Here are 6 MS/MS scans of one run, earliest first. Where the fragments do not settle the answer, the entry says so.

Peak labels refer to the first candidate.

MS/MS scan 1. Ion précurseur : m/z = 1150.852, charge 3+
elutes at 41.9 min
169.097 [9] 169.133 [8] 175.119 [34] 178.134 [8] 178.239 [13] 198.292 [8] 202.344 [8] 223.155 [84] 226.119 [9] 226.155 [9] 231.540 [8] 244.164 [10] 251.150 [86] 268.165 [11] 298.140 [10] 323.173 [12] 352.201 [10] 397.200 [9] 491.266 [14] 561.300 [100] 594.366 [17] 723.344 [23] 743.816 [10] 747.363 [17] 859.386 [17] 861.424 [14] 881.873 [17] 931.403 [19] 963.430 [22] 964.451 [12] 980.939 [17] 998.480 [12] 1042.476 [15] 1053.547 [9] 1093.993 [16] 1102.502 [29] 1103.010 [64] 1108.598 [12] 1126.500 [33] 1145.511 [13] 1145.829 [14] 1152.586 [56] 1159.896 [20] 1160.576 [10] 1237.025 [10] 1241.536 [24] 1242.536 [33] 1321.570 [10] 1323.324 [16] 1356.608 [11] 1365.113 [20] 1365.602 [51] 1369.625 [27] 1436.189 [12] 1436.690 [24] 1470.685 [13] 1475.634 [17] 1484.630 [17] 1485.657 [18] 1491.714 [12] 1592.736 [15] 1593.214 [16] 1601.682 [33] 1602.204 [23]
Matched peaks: 175.119 is y1 +R, 561.300 is y5, 747.363 is y7 +AD, 963.430 is y9 +SE, 1126.500 is y10 +Y, 1241.536 is y11 +D, 1369.625 is y12 +K, 1484.630 is y13 +D, 251.150 is b2 +HL, 352.201 is b3 +T, 723.344 is b6 +QQD, 859.386 is y8-NH3, 223.155 is a2, 298.140 is int(PAE), 1242.536 is y11 M+1
Match: HLTQQDTRPAEQSLDMDDKDYSEADGLSER
P(correct): 90%

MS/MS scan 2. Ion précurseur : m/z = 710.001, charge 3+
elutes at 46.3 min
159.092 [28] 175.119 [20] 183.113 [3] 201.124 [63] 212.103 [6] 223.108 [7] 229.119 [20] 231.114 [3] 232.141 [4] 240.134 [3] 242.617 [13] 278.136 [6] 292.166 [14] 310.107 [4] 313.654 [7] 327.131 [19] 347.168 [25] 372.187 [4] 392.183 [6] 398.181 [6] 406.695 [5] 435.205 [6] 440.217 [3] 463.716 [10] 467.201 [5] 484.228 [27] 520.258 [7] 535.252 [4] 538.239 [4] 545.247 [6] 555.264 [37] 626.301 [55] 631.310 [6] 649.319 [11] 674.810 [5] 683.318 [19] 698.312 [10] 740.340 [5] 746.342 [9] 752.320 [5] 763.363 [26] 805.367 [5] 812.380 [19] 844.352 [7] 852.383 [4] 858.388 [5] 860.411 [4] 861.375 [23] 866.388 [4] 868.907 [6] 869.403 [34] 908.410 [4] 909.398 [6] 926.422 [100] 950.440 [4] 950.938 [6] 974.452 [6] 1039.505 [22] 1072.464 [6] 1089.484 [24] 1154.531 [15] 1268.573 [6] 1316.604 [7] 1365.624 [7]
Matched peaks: 175.119 is y1 +R, 347.168 is y3 +GD, 484.228 is y4 +H, 242.617 is y4^2, 555.264 is y5 +A, 278.136 is y5^2, 626.301 is y6 +A, 313.654 is y6^2, 812.380 is y7 +W, 406.695 is y7^2, 869.403 is y8 +G, 435.205 is y8^2, 926.422 is y9 +G, 463.716 is y9^2, 1039.505 is y10 +L, 520.258 is y10^2, 1154.531 is y11 +D, 1268.573 is y12 +N, 1365.624 is y13 +P, 683.318 is y13^2, 740.340 is y14^2 +N, 868.907 is y16^2 +KE, 950.440 is y17^2 +Y, 229.119 is b2 +DL, 392.183 is b3 +Y, 649.319 is b5 +KE, 763.363 is b6 +N, 860.411 is b7 +P, 974.452 is b8 +N, 1089.484 is b9 +D, 545.247 is b9^2, 1316.604 is b12 +LGG, 467.201 is y4-NH3, 538.239 is y5-NH3, 398.181 is y7-NH3^2, 852.383 is y8-NH3, 908.410 is y9-H2O, 909.398 is y9-NH3, 674.810 is y13-NH3^2, 631.310 is b5-H2O, 746.342 is b6-NH3, 1072.464 is b9-NH3, 201.124 is a2, 212.103 is int(NP), 292.166 is int(YK), 327.131 is int(PND), 372.187 is int(KEN), 440.217 is int(PNDL), 535.252 is int(YKEN), 159.092 is immonium W, 950.938 is y17^2 M+1
Match: DLYKENPNDLGGWAAHGDR
P(correct): 99%

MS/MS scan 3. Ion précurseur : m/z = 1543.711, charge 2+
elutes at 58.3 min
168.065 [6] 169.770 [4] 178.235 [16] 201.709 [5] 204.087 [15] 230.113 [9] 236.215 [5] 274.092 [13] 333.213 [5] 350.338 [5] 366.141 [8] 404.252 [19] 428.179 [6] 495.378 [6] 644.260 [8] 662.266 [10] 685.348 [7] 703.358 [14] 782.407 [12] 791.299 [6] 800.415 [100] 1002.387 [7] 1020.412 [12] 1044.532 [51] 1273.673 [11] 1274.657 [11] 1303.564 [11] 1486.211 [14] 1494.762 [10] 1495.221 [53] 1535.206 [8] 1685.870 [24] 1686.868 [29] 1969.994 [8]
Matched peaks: 333.213 is y3 +SVK, 404.252 is y4 +A, 703.358 is y7 +PSD, 800.415 is y8 +P, 1044.532 is y10 +PF, 1273.673 is y12 +TK, 1685.870 is y16, 230.113 is b2 +TQ, 662.266 is b6, 1020.412 is b9 +TQE, 685.348 is y7-H2O, 782.407 is y8-H2O, 428.179 is b4-H2O, 644.260 is b6-H2O, 1002.387 is b9-H2O, 1303.564 is b12-H3PO4, 1535.206 is p-NH3^2, 1686.868 is y16 M+1
Match: TQSESETQESLT(+79.97)PSEVTKPFPPSDASVK
P(correct): 65%
Other candidates: TQSESETQES(+79.97)LTPSEVTKPFPPSDASVK, probability 20%; something unlisted, probability 15%

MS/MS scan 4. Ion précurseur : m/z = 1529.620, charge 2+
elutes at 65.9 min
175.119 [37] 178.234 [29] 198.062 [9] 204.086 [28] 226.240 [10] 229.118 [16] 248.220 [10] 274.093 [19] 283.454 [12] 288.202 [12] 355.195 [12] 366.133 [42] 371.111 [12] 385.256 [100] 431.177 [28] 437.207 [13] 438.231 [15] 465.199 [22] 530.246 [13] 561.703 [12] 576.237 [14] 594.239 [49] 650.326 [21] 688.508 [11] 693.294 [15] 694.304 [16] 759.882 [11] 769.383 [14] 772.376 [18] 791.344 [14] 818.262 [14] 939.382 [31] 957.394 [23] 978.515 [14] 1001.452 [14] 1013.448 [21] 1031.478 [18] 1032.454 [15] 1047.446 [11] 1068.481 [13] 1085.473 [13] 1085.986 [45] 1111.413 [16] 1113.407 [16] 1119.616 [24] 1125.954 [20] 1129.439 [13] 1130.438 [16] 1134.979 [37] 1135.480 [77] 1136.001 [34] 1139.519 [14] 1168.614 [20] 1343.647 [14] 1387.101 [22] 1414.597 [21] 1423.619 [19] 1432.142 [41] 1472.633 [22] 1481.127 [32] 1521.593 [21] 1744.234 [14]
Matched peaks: 175.119 is y1 +R, 288.202 is y2 +L, 385.256 is y3 +P, 957.394 is y8, 1129.439 is y10 +GD, 366.133 is b3 +YSD, 465.199 is b4 +V, 594.239 is b5 +E, 772.376 is y7-H3PO4, 939.382 is y8-H2O, 1111.413 is y10-H2O, 576.237 is b5-H2O, 437.207 is a4, 355.195 is int(VPAS), 431.177 is int(SDVE), 1130.438 is y10 M+1
Match: YSDVEVPASVTGHS(+79.97)FASDGDSGTC(+57.02)S(+79.97)PLR
P(correct): 40%
Other candidates: YSDVEVPASVTGHSFAS(+79.97)DGDSGTC(+57.02)S(+79.97)PLR, probability 20%; YSDVEVPASVTGHSFASDGDS(+79.97)GTC(+57.02)S(+79.97)PLR, probability 15%; something unlisted, probability 25%

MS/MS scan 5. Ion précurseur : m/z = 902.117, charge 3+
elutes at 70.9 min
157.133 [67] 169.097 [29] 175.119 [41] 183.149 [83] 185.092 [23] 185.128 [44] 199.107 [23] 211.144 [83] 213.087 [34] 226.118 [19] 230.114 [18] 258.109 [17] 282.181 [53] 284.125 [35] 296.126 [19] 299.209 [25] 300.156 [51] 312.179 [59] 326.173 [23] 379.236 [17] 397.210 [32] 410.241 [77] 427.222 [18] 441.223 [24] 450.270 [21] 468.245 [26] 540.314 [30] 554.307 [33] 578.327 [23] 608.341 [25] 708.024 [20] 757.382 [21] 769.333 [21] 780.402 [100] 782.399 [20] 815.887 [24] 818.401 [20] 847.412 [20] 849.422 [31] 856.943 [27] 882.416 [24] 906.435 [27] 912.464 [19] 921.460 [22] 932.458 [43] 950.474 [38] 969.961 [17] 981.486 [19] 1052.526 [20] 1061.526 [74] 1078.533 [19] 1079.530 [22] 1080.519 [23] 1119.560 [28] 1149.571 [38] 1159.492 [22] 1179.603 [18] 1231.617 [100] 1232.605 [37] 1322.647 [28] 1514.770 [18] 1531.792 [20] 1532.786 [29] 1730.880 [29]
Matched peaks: 175.119 is y1 +R, 312.179 is y2 +H, 441.223 is y3 +E, 554.307 is y4 +L, 780.402 is y6 +PE, 185.128 is b2 +AL, 300.156 is b3 +D, 397.210 is b4 +P, 468.245 is b5 +A, 849.422 is y7-H3PO4, 950.474 is y8-H3PO4, 1078.533 is y9-H3PO4, 1159.492 is y9-NH3, 1531.792 is y14-H3PO4, 969.961 is y17-NH3^2, 1061.526 is y19-H2O^2, 157.133 is a2, 282.181 is int(APL), 284.125 is int(DPA), 326.173 is int(LDP), 379.236 is int(PAPL), 410.241 is int(PLAQ), 450.270 is int(PAPLA), 578.327 is int(PAPLAQ), 608.341 is int(PLAQPT), 1079.530 is y9-H3PO4 M+1, 1532.786 is y14-H3PO4 M+1
Match: ALDPAPLAQPTPLGSVQTS(+79.97)PELEHR
P(correct): 99%

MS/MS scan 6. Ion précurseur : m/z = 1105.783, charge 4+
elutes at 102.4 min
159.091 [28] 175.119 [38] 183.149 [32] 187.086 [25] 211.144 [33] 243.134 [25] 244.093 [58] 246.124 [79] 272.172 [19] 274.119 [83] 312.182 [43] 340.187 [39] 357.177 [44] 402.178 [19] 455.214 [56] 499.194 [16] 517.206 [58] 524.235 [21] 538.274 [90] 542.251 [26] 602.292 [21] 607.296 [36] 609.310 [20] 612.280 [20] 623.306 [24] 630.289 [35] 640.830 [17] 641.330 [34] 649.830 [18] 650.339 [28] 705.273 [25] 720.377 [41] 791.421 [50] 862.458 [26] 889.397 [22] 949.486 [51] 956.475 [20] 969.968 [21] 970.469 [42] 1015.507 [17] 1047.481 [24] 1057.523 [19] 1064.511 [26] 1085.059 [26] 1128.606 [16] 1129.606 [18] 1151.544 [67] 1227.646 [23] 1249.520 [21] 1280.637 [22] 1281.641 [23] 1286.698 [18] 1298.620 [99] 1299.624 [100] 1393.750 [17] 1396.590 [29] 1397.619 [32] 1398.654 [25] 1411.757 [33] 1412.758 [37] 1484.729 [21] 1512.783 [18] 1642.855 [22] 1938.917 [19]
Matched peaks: 175.119 is y1 +R, 312.182 is y2 +H, 538.274 is y4 +PE, 705.273 is y5 +S(+79.97), 889.397 is y7 +AI, 524.235 is y9^2 +SA, 1249.520 is y11 +SD, 1396.590 is y12 +F, 274.119 is b2 +SW, 402.178 is b3 +Q, 517.206 is b4 +D, 630.289 is b5 +L, 607.296 is y5-H3PO4, 720.377 is y6-H3PO4, 791.421 is y7-H3PO4, 862.458 is y8-H3PO4, 949.486 is y9-H3PO4, 1064.511 is y10-H3PO4, 1151.544 is y11-H3PO4, 1298.620 is y12-H3PO4, 1938.917 is y18-H3PO4, 969.968 is y18-H3PO4^2, 499.194 is b4-H2O, 612.280 is b5-H2O, 246.124 is a2, 602.292 is a5, 183.149 is int(PL-CO), 211.144 is int(PL), 243.134 is int(IE), 244.093 is int(QD), 340.187 is int(PLE), 357.177 is int(QDL), 455.214 is int(PLED), 159.091 is immonium W, 970.469 is y18-H3PO4^2 M+1, 1299.624 is y12-H3PO4 M+1
Match: SWQDLIETPLTSSGLHYLQTLPLEDSVFSDSAAIS(+79.97)PEHR
P(correct): 90%

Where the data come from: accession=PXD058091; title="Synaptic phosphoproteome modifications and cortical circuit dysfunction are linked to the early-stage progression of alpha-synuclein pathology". Sample from Mus musculus. Conditions of this sample: strain: C57; material: sensorimotor cortex homogenate; treatment: alpha-synuclein preformed fibrils; time: 3 months post-injection; extract: phosphopeptide enrichment (PolyMAC). Protein cleavage by trypsin. Instrument used: Orbitrap Fusion Lumos. Fragmentation used: HCD.